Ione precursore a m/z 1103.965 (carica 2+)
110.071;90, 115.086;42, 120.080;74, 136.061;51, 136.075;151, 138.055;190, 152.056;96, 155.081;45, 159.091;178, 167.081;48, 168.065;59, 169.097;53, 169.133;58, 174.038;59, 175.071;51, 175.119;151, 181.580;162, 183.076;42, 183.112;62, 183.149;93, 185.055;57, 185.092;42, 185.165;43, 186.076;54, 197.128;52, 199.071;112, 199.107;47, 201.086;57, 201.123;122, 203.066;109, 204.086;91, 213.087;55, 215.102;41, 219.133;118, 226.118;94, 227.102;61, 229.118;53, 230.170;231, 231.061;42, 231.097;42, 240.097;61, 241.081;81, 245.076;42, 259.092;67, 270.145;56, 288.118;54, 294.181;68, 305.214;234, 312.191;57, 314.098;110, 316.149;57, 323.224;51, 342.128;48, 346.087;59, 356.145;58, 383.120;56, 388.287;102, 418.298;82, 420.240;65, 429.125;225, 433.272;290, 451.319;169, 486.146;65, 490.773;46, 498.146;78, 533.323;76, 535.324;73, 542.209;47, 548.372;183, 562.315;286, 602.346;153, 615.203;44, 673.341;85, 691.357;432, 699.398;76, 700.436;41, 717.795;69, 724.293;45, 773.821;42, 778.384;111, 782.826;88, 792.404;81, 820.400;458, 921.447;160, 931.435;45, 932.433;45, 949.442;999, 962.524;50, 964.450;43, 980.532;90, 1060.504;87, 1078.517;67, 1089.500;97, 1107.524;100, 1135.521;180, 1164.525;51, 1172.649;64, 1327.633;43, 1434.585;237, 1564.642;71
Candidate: [TMTpro]-QEEEEWT[Phospho]DDDLVDSL [tentative]; else [TMTpro]-QEEEEWTDDDLVDS[Phospho]L [tentative]
From protein: Cyclin-H (Ccnh, Q61458); Residues: 309-323
Annotation, taking the likeliest candidate: immonium W at 159.091, y2-H2O at 201.123, y2 at 219.133, cleaved tag at 305.214, y3-H2O at 316.149, internal-DDD at 346.087, b1 at 433.272, b2 at 562.315, b3-H2O at 673.341, b3 at 691.357, a4 at 792.404, b4 at 820.400, a5 at 921.447, b5-H2O at 931.435, b5-H2O M+1 at 932.433, b5 at 949.442, a6 at 1107.524, b6 at 1135.521

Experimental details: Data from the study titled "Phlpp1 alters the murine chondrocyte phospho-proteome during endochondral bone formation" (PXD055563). The sample derives from Mus musculus. Recorded for this sample: material: chondrocytes; extract: phosphopeptide enriched (Fe-NTA); fraction: 07. Digest: trypsin. Data acquired on Orbitrap Fusion Lumos.